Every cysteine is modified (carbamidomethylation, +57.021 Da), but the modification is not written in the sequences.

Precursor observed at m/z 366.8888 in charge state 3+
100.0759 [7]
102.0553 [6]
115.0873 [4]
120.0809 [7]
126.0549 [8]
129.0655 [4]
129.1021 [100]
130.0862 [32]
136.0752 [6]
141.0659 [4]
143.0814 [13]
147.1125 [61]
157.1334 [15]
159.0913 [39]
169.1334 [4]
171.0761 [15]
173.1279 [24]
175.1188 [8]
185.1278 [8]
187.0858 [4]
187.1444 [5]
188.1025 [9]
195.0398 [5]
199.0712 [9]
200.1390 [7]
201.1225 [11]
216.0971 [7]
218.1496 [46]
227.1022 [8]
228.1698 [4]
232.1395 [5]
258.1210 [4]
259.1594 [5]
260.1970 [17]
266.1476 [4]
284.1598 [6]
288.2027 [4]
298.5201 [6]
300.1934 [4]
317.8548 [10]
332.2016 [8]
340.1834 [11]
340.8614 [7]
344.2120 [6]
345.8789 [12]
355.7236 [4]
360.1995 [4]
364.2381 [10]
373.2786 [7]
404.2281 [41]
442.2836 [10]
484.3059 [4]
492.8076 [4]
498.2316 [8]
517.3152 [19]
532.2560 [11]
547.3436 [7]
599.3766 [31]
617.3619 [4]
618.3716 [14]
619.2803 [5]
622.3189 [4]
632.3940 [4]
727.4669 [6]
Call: NTGVKPEILK [very strong, 99%]
Mods: none
Intensity explained: 43%
Cleavages seen: 7 of 9
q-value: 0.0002
From protein: 2-oxoglutarate dehydrogenase, mitochondrial (AXG93_4188s1010, A0A176WDE6)
Measured neutral mass: 1097.645 Da
Explained peaks: 102.0553 = imm E | 129.1021 = y1-H2O | 130.0862 = y1-NH3 | 147.1125 = y1 | 187.1444 = y3^2+ | 188.1025 = a2 | 199.0712 = b2-NH3 | 216.0971 = b2 | 260.1970 = y2 | 300.1934 = y5^2+ | 340.1834 = int(PEI) | 355.7236 = y6-NH3^2+ | 364.2381 = y6^2+ | 373.2786 = y3 | 442.2836 = y8^2+ | 484.3059 = y4-H2O | 492.8076 = y9^2+ | 599.3766 = y5 | 727.4669 = y6

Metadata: In terms of species, the sample is from Marchantia polymorpha. Recorded for this sample: run type: fraction series; material: thallus with rhizoids; pooled conditions: Tak-1, Tak-2, Mpfer-1, Mpmri-1; extract: strong cation exchange fractionation; fraction: SCX fraction 6. Enzyme: trypsin. Fragmentation was carried out by HCD, with Q Exactive Plus as the instrument.